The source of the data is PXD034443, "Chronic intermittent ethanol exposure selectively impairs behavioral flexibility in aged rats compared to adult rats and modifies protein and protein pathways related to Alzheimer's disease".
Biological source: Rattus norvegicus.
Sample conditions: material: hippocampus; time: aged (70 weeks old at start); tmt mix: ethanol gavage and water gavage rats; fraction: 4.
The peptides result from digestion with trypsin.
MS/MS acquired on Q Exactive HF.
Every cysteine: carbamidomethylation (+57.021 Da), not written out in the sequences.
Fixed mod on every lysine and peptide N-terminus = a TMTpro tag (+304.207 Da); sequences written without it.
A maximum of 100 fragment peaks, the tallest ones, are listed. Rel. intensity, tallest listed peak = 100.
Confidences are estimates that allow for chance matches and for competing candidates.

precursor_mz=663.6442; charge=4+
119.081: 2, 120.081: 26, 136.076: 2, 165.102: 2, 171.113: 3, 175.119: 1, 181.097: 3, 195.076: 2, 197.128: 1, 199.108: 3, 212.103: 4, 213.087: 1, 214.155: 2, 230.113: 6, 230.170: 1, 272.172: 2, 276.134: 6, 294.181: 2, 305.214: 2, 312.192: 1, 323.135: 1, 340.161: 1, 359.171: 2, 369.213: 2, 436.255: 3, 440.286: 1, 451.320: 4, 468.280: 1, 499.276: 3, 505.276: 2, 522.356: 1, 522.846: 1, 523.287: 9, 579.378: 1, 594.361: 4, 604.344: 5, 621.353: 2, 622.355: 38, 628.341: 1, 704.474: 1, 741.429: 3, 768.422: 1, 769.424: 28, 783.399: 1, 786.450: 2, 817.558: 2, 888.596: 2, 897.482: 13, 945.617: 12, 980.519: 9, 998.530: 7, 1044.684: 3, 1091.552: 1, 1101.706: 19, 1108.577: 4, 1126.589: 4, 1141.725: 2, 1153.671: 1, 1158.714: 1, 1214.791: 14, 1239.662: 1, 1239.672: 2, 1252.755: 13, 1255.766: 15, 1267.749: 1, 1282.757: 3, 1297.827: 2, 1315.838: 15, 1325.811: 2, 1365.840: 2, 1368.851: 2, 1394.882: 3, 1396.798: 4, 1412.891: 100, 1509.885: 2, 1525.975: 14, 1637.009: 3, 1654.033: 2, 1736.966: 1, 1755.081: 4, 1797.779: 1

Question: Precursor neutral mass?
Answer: By the relation M = (m/z − 1.00728) × 4, M is 2650.548 Da.

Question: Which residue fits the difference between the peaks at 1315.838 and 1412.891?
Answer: The step is 97.053; proline (P) has residue mass 97.053 and matches it.

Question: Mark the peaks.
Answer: 175.119 -> y1 | 272.172 -> y2 | 704.474 -> y3 | 817.558 -> y4 | 888.596 -> y5 | 945.617 -> y6 | 1044.684 -> y7 | 522.846 -> y7^2+ | 1101.706 -> y8 | 1214.791 -> y9 | 1315.838 -> y10 | 1412.891 -> y11 | 1525.975 -> y12 | 1654.033 -> y13 | 1755.081 -> y14 | 436.255 -> b1 | 523.287 -> b2 | 622.355 -> b3 | 769.424 -> b4 | 897.482 -> b5 | 998.530 -> b6 | 1126.589 -> b7 | 1239.672 -> b8 | 1297.827 -> y10-H2O | 1394.882 -> y11-H2O | 1637.009 -> y13-NH3 | 505.276 -> b2-H2O | 604.344 -> b3-H2O | 980.519 -> b6-H2O | 1108.577 -> b7-H2O | 594.361 -> a3 | 741.429 -> a4 | 171.113 -> internal-LG | 181.097 -> internal-PT-H2O | 199.108 -> internal-PT | 212.103 -> internal-QT-H2O | 230.113 -> internal-QT | 276.134 -> internal-FQ | 294.181 -> internal-LPT-H2O | 312.192 -> internal-LPT | 369.213 -> internal-PTLG | 468.280 -> internal-PTLGV | 120.081 -> F immonium | 305.214 -> tag ion

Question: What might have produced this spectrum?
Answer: MSVFQTQLPTLGVGALKPR
Certainty: 99%

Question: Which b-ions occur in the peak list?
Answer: b1, b2, b3, b4, b5, b6, b7 and b8.